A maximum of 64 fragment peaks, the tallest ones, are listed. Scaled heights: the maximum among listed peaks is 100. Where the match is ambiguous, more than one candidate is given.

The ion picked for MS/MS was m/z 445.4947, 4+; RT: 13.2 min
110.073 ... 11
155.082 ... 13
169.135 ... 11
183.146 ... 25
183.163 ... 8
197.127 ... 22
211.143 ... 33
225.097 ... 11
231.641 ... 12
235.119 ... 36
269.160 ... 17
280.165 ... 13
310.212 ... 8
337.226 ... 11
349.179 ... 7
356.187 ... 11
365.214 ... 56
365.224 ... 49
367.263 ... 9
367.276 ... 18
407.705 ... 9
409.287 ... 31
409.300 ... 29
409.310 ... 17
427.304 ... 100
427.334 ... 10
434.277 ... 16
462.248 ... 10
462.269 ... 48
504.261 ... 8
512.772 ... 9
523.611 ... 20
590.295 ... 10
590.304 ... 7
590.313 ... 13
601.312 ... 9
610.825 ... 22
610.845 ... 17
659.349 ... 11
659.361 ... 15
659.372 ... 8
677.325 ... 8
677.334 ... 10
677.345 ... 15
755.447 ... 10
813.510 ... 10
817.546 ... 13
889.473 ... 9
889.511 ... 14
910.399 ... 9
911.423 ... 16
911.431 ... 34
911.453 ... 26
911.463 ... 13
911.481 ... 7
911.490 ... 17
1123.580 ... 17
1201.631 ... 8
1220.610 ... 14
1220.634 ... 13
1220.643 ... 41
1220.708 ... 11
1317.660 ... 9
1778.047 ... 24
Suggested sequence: PLPGPPPVLPHSPHSHL
Assignment confidence: 99%
Other candidates: none in contention
Modifications: none | Theoretical neutral mass: 1777.9628 Da | Intensity explained: 36% | Bond coverage: 12 of 16 | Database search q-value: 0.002 | Protein match: Aladin (AAAS, Q9NRG9) | Residues: 530-546 | Species: Homo sapiens | Observed mass: 1777.950 Da | Stretches of unproven order: P1-L2, P3-G4, P13-H14, H16-L17
Peak labels: immonium H 110.07, a2 183.15, b2 211.14, y2 269.16, int(PVL) 310.21, y3 356.19, b4 365.21, y7 2+ 407.71, a5 434.28, b5 462.27, y9 2+ 512.77, y15 3+ 523.61, y5 590.30, y11 2+ 610.83, y12 2+ 659.36, y6 677.33, b8 755.45, y8 911.45, y10 1123.58, y11 1220.64

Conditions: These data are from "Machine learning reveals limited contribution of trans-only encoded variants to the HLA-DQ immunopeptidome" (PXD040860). Taxonomy: Homo sapiens. Experimental condition: run type: fraction series; strain: IHW09004; material: HLA-homozygous B lymphoblastoid cells; medium: RPMI with 15% fetal bovine serum and sodium pyruvate; extract: HLA-DQ-bound peptides (SPVL3 antibody affinity eluate); fraction: RP-HPLC fraction 20. Which protease was used? None; the peptides were measured undigested. The experiment used TripleTOF 5600 as its mass spectrometer.